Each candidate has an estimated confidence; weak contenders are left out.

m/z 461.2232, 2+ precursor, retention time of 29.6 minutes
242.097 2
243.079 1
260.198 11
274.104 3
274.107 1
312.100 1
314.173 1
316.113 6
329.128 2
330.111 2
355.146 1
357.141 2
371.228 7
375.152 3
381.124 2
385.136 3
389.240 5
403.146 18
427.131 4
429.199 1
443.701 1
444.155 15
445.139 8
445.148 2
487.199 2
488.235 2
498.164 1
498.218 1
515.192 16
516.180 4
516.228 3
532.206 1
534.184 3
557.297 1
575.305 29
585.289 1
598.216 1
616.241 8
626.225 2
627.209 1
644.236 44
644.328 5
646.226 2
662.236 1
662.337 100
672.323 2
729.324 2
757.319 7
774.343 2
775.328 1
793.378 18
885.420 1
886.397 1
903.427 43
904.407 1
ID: QMSDAELK (prob. 99%)
Mods: none | Elemental formula: C37H64N10O15S | Calculated monoisotopic mass: 920.4273 Da | Precursor mass error: +4.9 ppm | Backbone bonds with an ion: 6 of 7 | From protein: Baseplate protein J-like barrel domain-containing protein (A0A6M4B7M4) | Location: 184-191 | Order not shown by the fragments: D4-A5
Marked peaks: y2 = 260.198; y3 = 389.240; y5 = 575.305; y6 = 662.337; y7 = 793.378; b7 = 775.328; y3-H2O = 371.228; y5-H2O = 557.297; y6-H2O = 644.328; b2-H2O = 242.097; b2-NH3 = 243.079; b3-H2O = 329.128; b3-NH3 = 330.111; b4-H2O = 444.155; b4-NH3 = 445.139; b5-H2O = 515.192; b5-NH3 = 516.180; b6-H2O = 644.236; b7-H2O = 757.319; SDA internal = 274.104; AEL internal = 314.173; DAE internal = 316.113; SDAE internal = 403.146; DAEL internal = 429.199

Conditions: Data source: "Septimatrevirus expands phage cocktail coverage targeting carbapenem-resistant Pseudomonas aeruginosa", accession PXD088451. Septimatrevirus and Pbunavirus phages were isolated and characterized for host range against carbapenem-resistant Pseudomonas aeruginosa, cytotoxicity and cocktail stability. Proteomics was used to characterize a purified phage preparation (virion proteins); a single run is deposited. For digestion, trypsin was used. Recorded on timsTOF HT.